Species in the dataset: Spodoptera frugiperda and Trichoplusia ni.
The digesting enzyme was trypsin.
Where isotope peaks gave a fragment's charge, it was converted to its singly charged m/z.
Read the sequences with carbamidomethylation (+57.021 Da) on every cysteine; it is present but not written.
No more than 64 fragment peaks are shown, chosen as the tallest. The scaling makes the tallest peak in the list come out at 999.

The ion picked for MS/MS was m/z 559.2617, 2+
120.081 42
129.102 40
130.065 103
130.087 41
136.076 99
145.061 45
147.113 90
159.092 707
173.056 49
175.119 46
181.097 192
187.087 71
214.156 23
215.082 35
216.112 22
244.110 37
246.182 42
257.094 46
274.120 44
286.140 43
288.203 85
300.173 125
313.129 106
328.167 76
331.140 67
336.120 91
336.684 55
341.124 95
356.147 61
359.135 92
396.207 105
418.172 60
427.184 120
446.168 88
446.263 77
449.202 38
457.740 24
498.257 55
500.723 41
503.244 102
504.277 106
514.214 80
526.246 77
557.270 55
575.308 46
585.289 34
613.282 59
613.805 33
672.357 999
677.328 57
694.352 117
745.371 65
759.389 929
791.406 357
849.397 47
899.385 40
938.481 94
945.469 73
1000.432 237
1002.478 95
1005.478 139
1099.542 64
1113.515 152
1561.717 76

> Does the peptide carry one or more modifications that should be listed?
Yes. Modification list: deamidation on N1.

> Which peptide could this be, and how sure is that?
N[Deamidated]GWSPEEAVK
Confidence: firm, 98%
Other contenders: none close

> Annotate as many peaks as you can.
y1-H2O = 129.102 | y1-NH3 = 130.087 | a2 = 145.061 | y1 = 147.113 | immonium W = 159.092 | b2 = 173.056 | GW-CO internal = 216.112 | GW internal = 244.110 | y2 = 246.182 | WS internal = 274.120 | y6-NH3++ = 328.167 | a3 = 331.140 | y6++ = 336.684 | b3-H2O = 341.124 | PEE internal = 356.147 | b3 = 359.135 | a4 = 418.172 | PEEA internal = 427.184 | b4 = 446.168 | y4 = 446.263 | y5 = 575.308 | y6 = 672.357 | y7 = 759.389 | y8 = 945.469